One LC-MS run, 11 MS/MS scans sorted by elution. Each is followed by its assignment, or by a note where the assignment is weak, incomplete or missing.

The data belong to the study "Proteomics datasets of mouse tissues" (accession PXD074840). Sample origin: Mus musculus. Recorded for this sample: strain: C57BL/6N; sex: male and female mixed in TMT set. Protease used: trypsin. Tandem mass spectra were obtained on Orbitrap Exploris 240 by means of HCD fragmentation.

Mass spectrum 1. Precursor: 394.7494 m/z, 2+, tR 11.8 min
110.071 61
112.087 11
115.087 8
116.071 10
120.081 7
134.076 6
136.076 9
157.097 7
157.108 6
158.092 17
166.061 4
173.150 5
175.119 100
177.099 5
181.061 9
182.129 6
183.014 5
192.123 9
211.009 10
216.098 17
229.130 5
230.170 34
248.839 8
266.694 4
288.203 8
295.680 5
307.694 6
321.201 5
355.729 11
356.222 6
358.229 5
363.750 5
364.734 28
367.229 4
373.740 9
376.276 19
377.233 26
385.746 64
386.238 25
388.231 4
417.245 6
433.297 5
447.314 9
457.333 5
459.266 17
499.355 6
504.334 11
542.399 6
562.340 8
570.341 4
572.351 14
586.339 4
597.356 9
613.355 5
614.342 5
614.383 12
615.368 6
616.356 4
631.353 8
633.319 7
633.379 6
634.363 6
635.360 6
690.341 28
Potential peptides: none found

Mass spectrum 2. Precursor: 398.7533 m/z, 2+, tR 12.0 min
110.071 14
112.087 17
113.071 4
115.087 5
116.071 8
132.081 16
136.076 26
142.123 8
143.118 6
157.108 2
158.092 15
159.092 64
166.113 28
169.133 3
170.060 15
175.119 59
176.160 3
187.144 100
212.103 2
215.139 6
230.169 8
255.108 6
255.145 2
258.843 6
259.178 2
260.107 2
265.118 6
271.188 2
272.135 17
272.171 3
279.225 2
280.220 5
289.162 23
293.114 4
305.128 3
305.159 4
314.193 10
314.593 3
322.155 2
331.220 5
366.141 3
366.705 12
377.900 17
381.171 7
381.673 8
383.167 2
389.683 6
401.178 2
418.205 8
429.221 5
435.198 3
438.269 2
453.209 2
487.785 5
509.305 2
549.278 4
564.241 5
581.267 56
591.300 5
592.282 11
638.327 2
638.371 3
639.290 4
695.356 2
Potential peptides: no confident match

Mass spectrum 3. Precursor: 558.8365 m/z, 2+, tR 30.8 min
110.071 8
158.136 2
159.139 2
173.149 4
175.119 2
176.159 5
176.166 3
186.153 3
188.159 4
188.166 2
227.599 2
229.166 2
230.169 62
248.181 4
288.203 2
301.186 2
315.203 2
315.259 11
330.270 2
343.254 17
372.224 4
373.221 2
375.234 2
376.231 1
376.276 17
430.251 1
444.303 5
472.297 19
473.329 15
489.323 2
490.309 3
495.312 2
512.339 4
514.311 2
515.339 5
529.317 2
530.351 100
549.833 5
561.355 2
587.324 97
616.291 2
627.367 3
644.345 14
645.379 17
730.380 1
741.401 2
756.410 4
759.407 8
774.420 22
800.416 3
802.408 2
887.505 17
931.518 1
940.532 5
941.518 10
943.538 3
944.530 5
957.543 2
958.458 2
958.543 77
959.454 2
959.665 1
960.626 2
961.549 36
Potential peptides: no peptide assigned

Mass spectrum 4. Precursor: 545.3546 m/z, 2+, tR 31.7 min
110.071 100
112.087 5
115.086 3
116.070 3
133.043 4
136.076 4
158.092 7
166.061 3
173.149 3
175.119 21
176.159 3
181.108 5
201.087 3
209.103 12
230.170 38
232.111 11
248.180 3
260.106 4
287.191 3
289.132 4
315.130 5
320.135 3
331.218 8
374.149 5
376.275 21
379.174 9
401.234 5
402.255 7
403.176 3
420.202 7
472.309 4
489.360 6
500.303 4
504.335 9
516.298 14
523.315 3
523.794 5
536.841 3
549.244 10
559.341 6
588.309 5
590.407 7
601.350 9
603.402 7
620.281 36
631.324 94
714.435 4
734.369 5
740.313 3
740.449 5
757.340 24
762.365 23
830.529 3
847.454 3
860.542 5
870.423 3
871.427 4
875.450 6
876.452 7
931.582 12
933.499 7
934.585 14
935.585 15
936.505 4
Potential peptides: {"(+229.16)-TAAGAIK(+229.16)": "40%"}
Annotation: intact tag = 230.17; b1 = 331.22; y1 = 376.28; b2 = 402.26; y2 = 489.36; prec-NH3 2+ = 536.84; b5 = 601.35; b6 = 714.44
Probable co-eluting peptide: (+229.16)-TANDMIHAENMR, 3+, precursor 544.60. Ions: y1 = 175.12; y3 = 420.20; b3 = 516.30; y4 = 549.24; y5 = 620.28; b4 = 631.32; y6 = 757.34; b5 = 762.37; y7 = 870.42; b6 = 875.45

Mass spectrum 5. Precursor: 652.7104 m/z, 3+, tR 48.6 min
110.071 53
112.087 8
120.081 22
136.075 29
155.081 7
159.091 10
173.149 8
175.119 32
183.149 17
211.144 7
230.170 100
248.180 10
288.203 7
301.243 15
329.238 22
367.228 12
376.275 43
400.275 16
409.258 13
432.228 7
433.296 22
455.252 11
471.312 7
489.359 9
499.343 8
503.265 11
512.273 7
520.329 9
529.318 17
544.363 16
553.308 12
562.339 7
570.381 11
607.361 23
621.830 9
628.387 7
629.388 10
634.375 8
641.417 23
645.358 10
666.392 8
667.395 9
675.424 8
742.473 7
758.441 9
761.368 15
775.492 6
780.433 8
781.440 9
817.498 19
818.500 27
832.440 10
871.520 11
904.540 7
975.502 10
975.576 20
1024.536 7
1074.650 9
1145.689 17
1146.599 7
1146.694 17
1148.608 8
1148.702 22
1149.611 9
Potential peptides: not identified
Seems to contain ions of: (+229.16)-HWLNQNLPISSGK(+229.16), 3+, precursor 651.38. Ions: y1 = 376.28; y2 = 433.30; y3 = 520.33; b2 = 553.31; y4 = 607.36; b3 = 666.39; b4 = 780.43; y6 = 817.50

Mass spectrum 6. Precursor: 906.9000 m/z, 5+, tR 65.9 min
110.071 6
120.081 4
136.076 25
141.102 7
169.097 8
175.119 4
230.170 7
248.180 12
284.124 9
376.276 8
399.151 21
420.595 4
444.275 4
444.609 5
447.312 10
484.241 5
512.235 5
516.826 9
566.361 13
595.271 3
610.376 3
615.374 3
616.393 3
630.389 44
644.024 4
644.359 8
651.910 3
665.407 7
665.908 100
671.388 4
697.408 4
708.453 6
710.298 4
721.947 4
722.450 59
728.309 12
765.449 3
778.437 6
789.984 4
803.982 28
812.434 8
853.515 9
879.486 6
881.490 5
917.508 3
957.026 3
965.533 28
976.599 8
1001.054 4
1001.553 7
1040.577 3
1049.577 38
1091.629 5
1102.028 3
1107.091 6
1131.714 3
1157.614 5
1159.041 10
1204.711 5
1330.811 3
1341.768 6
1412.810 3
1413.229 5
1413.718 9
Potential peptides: no peptide assigned

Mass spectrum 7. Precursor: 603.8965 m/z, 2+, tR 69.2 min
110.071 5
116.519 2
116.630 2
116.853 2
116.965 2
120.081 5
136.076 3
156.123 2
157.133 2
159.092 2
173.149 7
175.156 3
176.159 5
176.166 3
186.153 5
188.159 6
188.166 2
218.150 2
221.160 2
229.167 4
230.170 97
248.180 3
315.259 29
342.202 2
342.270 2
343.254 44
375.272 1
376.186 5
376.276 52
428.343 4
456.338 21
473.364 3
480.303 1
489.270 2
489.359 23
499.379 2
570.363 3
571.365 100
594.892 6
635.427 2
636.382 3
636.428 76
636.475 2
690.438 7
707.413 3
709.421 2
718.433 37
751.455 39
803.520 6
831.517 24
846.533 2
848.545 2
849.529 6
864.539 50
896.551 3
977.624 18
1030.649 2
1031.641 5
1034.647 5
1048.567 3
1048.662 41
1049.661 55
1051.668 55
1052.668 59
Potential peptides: no confident match

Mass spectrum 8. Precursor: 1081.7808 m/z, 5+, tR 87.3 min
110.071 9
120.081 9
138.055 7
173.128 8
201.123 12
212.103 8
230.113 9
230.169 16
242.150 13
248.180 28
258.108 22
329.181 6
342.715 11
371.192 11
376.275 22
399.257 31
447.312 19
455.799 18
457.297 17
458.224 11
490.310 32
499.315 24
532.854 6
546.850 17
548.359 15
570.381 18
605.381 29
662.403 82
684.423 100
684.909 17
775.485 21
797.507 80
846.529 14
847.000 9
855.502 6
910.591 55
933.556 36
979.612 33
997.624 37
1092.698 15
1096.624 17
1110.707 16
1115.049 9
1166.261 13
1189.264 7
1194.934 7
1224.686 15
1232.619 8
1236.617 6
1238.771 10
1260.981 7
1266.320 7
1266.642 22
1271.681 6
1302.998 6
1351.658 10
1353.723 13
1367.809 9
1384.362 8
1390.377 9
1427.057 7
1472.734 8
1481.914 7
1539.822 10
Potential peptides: no reliable match

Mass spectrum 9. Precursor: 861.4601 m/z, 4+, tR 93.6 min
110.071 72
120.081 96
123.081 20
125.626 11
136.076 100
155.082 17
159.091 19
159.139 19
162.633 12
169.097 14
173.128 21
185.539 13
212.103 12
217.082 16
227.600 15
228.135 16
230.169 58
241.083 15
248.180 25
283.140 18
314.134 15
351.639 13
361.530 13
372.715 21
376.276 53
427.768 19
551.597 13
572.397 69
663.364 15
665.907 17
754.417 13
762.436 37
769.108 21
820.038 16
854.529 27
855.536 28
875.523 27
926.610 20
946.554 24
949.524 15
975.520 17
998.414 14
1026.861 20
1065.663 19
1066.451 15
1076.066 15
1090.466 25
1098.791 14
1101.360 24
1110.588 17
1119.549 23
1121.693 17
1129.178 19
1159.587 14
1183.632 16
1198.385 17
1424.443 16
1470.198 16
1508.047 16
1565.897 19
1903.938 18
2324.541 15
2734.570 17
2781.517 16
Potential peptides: not identified

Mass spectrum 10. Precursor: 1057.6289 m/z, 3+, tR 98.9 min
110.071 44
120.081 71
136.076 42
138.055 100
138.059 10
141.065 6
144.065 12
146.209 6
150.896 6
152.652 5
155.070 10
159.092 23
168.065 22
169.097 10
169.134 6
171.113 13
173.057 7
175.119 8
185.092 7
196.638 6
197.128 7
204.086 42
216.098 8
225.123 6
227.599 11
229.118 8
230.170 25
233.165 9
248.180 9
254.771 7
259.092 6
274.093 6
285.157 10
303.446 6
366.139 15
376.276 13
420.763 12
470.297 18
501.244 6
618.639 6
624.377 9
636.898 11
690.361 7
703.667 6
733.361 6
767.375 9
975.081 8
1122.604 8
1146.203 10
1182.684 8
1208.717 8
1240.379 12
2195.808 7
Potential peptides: unassigned

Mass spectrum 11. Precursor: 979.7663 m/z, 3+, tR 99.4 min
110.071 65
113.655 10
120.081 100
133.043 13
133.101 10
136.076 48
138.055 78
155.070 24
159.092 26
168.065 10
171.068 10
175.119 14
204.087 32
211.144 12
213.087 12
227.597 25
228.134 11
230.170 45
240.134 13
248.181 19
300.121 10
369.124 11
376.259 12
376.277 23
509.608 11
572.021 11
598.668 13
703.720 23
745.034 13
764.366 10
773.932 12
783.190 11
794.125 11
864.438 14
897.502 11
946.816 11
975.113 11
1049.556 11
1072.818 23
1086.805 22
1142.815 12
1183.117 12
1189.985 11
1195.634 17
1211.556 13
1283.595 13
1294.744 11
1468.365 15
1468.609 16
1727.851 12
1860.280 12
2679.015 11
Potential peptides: no confident match